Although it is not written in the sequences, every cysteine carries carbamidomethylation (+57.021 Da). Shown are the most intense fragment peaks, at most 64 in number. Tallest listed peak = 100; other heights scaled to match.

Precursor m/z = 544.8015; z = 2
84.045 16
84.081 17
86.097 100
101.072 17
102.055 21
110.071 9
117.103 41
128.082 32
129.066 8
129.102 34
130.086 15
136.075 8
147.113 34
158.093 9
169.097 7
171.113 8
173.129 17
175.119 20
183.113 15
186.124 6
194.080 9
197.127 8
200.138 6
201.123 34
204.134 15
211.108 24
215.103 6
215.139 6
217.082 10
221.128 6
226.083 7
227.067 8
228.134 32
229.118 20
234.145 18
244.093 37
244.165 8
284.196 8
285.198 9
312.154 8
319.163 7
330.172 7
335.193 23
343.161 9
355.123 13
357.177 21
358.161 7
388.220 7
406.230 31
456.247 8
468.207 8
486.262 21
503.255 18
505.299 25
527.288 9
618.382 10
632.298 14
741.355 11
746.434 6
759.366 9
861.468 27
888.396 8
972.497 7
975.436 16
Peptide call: VQDQIVATSK, probability 99%
Modifications: none
Formula: C46H81N13O17
Theoretical neutral mass: 1087.5873 Da
Precursor mass error: +1.0 ppm
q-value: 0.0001
Protein match: Serpentine Receptor, class R (srr-4, H2KYR4)
Observed mass: 1087.588 Da
Ions assigned: 147.113 y1+, 234.145 y2+, 335.193 y3+, 406.230 y4+, 505.299 y5+, 618.382 y6+, 746.434 y7+, 861.468 y8+, 228.134 b2+, 343.161 b3+, 129.102 y1-H2O+, 130.086 y1-NH3+, 388.220 y4-H2O+, 972.497 y9-NH3+, 486.262 y9-H2O++, 211.108 b2-NH3+, 200.138 a2+, 284.196 IVA internal, 357.177 DQI internal, 456.247 DQIV internal, 84.045 immonium Q-NH3, 84.081 immonium K-NH3, 86.097 immonium L/I, 101.072 immonium Q

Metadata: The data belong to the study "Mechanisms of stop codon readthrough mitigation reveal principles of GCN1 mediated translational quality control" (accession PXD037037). Species in the dataset: Caenorhabditis elegans and Homo sapiens. Peptides were generated by digestion with trypsin. The peptide ions were fragmented by HCD; the mass spectrometer was Q Exactive HF.